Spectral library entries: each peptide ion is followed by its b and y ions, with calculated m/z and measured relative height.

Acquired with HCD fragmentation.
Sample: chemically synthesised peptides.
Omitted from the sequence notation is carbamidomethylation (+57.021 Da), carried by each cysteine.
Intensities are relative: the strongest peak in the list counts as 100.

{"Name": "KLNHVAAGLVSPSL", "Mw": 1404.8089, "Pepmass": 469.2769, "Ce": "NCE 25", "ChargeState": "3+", "mz": [545.822, 316.187, 502.306, 452.772, 132.102, 637.864, 904.536, 219.134, 594.348, 403.219, 1003.605, 396.230, 493.288, 296.682, 332.200, 791.452, 1090.637, 592.357, 367.719, 663.394, 734.431], "I": [100, 62, 47, 44, 26, 23, 16, 14, 11, 9, 9, 8, 6, 5, 5, 5, 5, 4, 3, 2, 2], "ion": ["b11++", "y3", "b10++", "b9++", "y1", "b13++", "b9", "y2", "b12++", "y4", "b10", "b8++", "b4", "b5++", "b6++", "b8", "b11", "b5", "b7++", "b6", "b7"]}

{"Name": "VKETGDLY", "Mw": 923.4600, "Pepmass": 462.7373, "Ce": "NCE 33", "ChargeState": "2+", "mz": [182.081, 630.309, 743.393, 295.165, 357.213, 228.171, 825.399, 515.282, 258.145, 315.658, 458.261], "I": [100, 42, 17, 12, 11, 10, 8, 5, 3, 3, 3], "ion": ["y1", "b6", "b7", "y2", "b3", "b2", "y7", "b5", "b5++", "b6++", "b4"]}

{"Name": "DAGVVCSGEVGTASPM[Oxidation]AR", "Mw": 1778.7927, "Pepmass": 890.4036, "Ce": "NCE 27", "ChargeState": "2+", "mz": [806.383, 1338.578, 343.161, 1178.547, 1437.646, 490.244, 244.093, 905.451, 577.276, 1091.515, 442.230, 875.356, 648.313, 974.425, 749.361, 1034.494, 719.327, 689.292, 602.260, 669.792, 1290.563, 175.119, 187.071, 1031.446, 1203.531, 1132.494, 246.156, 746.314, 797.372], "I": [100, 94, 87, 64, 55, 49, 46, 46, 44, 41, 31, 23, 21, 18, 17, 17, 15, 11, 10, 10, 6, 5, 5, 5, 5, 4, 2, 2, 2], "ion": ["y8", "y13", "b4", "y12", "y14", "y4", "b3", "y9", "y5", "y11", "b5", "b9", "y6", "b10", "y7", "y10", "y14++", "b7", "b6", "y13++", "b14", "y1", "b2", "b11", "b13", "b12", "y2", "b8", "y16++"]}

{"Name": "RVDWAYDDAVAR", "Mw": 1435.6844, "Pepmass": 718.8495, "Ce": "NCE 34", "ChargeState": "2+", "mz": [371.204, 416.262, 1066.495, 1021.437, 175.119, 531.289, 906.410, 1092.474, 628.320, 1262.580, 809.379, 880.416, 1280.591, 256.177, 1191.543, 646.315, 1181.522, 246.156, 557.283], "I": [100, 80, 72, 64, 53, 50, 32, 28, 14, 12, 11, 11, 10, 8, 8, 7, 7, 6, 6], "ion": ["b3", "y4", "y9", "b8", "y1", "y5", "b7", "b9", "b5", "b11", "y7", "y8", "y11", "b2", "b10", "y6", "y10", "y2", "b4"]}

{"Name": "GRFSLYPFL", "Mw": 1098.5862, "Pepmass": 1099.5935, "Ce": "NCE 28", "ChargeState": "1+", "mz": [724.378, 376.223, 539.286, 968.499, 561.314, 214.130, 448.230, 279.170], "I": [100, 82, 58, 45, 27, 18, 12, 9], "ion": ["b6", "y3", "y4", "b8", "b5", "b2", "b4", "y2"]}

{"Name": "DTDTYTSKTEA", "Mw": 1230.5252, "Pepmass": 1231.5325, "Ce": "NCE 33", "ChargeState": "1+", "mz": [433.157, 448.240, 535.272, 1013.442, 636.320, 217.082, 697.268, 596.220, 332.109, 1142.485, 799.383, 320.145, 900.431, 784.300, 912.395, 1116.505], "I": [100, 70, 63, 55, 48, 37, 35, 29, 23, 23, 15, 13, 13, 10, 8, 8], "ion": ["b4", "y4", "y5", "b9", "y6", "b2", "b6", "b5", "b3", "b10", "y7", "y3", "y8", "b7", "b8", "y10"]}